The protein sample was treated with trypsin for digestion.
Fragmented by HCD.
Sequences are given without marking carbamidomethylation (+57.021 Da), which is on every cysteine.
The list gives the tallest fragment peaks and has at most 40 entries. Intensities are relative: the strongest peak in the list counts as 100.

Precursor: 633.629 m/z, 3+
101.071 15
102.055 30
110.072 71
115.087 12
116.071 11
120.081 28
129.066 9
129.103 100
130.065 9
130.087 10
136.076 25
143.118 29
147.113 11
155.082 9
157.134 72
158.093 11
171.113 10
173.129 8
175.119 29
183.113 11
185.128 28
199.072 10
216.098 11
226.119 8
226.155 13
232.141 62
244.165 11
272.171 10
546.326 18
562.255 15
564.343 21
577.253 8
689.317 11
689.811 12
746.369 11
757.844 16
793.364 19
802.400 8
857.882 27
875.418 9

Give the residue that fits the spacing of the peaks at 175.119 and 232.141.
A gap of 57.022 fits glycine (G), residue mass 57.021.

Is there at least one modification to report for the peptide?
No.

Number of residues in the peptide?
17 residues long.

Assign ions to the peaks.
y1+ = 175.12, y2+ = 232.14, y5+ = 562.26, y7+ = 746.37, y8+ = 875.42, y12++ = 689.32, y13++ = 757.84, y14++ = 793.36, y15++ = 857.88, b2+ = 185.13, b10++ = 577.25, y1-NH3+ = 158.09, a2+ = 157.13, int. SQ = 216.10, imm. Q = 101.07, imm. E = 102.06, imm. H = 110.07

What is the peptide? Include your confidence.
1. ALEAHCRADELASQDGR (99%)